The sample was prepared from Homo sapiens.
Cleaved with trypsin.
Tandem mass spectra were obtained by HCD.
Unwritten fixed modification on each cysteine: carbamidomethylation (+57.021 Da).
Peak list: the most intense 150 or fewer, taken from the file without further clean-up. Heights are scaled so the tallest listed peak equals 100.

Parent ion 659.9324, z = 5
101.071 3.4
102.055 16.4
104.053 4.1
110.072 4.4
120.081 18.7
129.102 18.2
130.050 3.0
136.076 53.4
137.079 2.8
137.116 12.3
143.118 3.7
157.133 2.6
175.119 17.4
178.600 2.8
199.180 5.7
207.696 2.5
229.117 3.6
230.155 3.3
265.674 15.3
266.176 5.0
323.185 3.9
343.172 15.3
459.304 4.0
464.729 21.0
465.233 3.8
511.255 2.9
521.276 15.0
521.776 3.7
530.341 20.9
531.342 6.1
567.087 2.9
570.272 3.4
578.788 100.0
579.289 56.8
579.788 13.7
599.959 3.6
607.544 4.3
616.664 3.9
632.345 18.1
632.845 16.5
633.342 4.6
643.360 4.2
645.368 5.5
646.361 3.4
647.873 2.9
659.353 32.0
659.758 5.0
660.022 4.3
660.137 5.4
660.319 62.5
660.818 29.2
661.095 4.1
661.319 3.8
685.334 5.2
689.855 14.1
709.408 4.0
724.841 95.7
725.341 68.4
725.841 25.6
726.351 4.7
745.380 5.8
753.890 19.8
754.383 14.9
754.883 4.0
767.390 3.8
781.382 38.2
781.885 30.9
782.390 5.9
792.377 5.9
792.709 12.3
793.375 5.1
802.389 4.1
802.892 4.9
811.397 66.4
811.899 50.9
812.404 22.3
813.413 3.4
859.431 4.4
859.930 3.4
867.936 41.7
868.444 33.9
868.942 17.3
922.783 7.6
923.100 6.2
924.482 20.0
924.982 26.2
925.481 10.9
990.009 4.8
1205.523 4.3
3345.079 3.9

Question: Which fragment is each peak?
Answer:
immonium Q 101.07
immonium E 102.06
immonium Y 136.08
immonium Y M+1 137.08
y1 175.12
b6 3+ 229.12
y4 2+ 230.16
y5 2+ 265.67
y5 2+ M+1 266.18
y6 2+ 323.19
b6 2+ 343.17
y4 459.30
b9 2+ 464.73
b9 2+ M+1 465.23
b10 2+ 521.28
b10 2+ M+1 521.78
y5 530.34
y5 M+1 531.34
b11-NH3 2+ 570.27
b11 2+ 578.79
b11 2+ M+1 579.29
b11 2+ M+2 579.79
y16 3+ 616.66
y11 2+ 632.35
y11 2+ M+1 632.85
y11 2+ M+2 633.34
y6 645.37
b6 685.33
y12 2+ 689.86
b13 2+ 724.84
b13 2+ M+1 725.34
b13 2+ M+2 725.84
y13-NH3 2+ 745.38
y13 2+ 753.89
b14 2+ 781.38
b14 2+ M+1 781.89
b14 2+ M+2 782.39
b21 3+ 792.38
b21 3+ M+1 792.71
y14-H2O 2+ 802.39
y14-NH3 2+ 802.89
y14 2+ 811.40
y14 2+ M+1 811.90
y14 2+ M+2 812.40
y15-NH3 2+ 859.43
y15-NH3 2+ M+1 859.93
y15 2+ 867.94
y15 2+ M+1 868.44
y15 2+ M+2 868.94
y16 2+ 924.48
y16 2+ M+1 924.98
y16 2+ M+2 925.48

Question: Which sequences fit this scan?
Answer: GRRAEDGSVIDYELIDQDARDLYDAGVKR - 99%